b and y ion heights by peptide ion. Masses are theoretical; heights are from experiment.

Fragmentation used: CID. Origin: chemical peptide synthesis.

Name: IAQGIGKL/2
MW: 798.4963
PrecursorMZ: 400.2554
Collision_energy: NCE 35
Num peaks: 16
132.102 130 y1
185.128 579 b2
260.197 60 y2
308.195 659 y6^2
313.187 440 b3
317.218 440 y3
334.708 130 b7^2
343.713 50 y7^2
370.208 180 b4
430.302 130 y4
483.293 310 b5
487.324 979 y5
540.314 60 b6
615.382 999 y6
668.409 440 b7
686.420 370 y7

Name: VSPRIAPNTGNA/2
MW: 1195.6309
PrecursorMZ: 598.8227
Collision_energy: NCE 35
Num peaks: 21
187.108 20 b2
204.098 20 y2
261.119 20 y3
362.167 40 y4
440.262 60 b4
468.767 30 b9^2
476.210 10 y5
497.277 180 b10^2
505.773 440 y10^2
549.289 30 y11^2
553.346 120 b5
554.299 569 b11^2
573.263 699 y6
624.383 999 b6
644.300 90 y7
721.436 20 b7
757.384 40 y8
835.478 100 b8
936.526 80 b9
993.548 130 b10
1010.538 100 y10

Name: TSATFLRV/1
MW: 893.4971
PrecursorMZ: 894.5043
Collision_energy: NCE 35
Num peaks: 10
274.187 20 y2
361.172 30 b4
387.271 60 y3
508.240 60 b5
534.340 90 y4
621.324 100 b6
635.388 70 y5
706.425 100 y6
777.425 999 b7
793.457 110 y7

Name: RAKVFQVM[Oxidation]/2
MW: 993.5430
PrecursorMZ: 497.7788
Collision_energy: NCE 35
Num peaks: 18
166.053 448 y1
228.146 80 b2
265.122 666 y2
301.692 34 b5^2
356.240 195 b3
365.722 161 b6^2
384.210 34 y6^2
393.180 459 y3
415.256 964 b7^2
419.728 23 y7^2
455.309 551 b4
540.249 195 y4
602.377 402 b5
639.317 46 y5
730.436 999 b6
767.412 23 y6
829.504 735 b7
838.449 23 y7

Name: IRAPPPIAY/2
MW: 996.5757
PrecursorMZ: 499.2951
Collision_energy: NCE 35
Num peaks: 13
182.081 150 y1
253.118 230 y2
270.192 10 b2
316.698 70 b6^2
341.230 20 b3
373.240 100 b7^2
408.758 999 b8^2
438.282 10 b4
560.308 10 y5
657.361 20 y6
728.398 20 y7
745.472 390 b7
816.509 240 b8

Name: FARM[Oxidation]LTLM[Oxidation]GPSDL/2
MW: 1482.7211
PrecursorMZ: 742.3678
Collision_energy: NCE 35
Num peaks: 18
375.214 50 b3
431.214 160 y4
488.235 549 y5
522.249 50 b4
575.791 30 b10^2
619.307 120 b11^2
633.315 70 y11^2
635.333 859 b5
676.820 999 b12^2
736.381 60 b6
748.355 40 y7
849.465 899 b7
962.486 30 y9
996.501 949 b8
1053.522 260 b9
1109.522 40 y10
1237.607 10 b11
1265.623 20 y11

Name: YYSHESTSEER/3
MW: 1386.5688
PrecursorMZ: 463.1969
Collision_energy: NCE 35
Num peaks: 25
175.119 40 y1
217.106 10 y3^2
260.622 60 y4^2
304.162 90 y2
311.146 30 y5^2
327.134 210 b2
340.637 70 b5^2
354.662 20 y6^2
384.153 30 b6^2
419.183 10 y7^2
433.204 160 y3
434.677 60 b7^2
487.712 60 y8^2
520.236 300 y4
531.228 999 y9^2
542.715 20 b9^2
551.225 20 b4
607.236 30 b10^2
612.760 569 y10^2
621.284 100 y5
680.267 10 b5
708.316 60 y6
767.299 30 b6
837.358 50 y7
868.347 30 b7